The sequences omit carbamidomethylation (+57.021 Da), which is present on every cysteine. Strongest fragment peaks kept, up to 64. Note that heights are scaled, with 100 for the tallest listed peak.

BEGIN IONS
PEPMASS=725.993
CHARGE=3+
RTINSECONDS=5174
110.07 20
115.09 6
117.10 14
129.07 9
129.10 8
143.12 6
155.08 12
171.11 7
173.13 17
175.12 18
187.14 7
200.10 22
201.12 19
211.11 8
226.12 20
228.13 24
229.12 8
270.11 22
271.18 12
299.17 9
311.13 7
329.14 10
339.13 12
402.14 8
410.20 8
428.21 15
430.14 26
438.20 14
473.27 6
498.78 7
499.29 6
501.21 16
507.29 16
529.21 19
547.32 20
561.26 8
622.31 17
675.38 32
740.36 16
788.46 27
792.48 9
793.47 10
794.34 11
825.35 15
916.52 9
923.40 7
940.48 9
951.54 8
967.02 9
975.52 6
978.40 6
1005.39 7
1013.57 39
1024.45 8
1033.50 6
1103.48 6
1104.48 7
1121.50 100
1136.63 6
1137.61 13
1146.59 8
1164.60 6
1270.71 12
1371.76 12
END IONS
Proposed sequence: AGAVEVPGDCVPTEGDYHFR
Confidence: 99%
PTMs: only the fixed ones
Formula: C94H138N26O32S
Calculated mass: 2174.9691 Da
Bond coverage: 10 of 19
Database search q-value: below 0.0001
From protein: Obscurin-like protein 1 (Obsl1, D3YYU8)
Residues the ladder does not order: A1-G2, P7-V11, E14-D16, Y17-F19
Fragment assignments: y1+ at 175.12, y4+ at 622.31, y7+ at 923.40, y8+ at 1024.45, y9+ at 1121.50, y9++ at 561.26, y14++ at 825.35, b2+ at 129.07, b3+ at 200.10, b4+ at 299.17, b5+ at 428.21, y9-H2O+ at 1103.48, y9-NH3+ at 1104.48, b5-H2O+ at 410.20, a4+ at 271.18, internal PGD at 270.11, internal PGDC at 430.14, internal PGDCV at 529.21, immonium H at 110.07
Another precursor seems to contribute: VQQAELHTGSLPQIQSTALR/3 at m/z 726.39, with b2+ at 228.13, y5+ at 547.32, y6+ at 675.38, y7+ at 788.46, y8+ at 916.52, y9+ at 1013.57, b11+ at 1164.60, y12+ at 1270.71, y13+ at 1371.76

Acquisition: This one is from Mus musculus. Digested with trypsin. Note that the data were acquired on Orbitrap Exploris 480 with HCD fragmentation.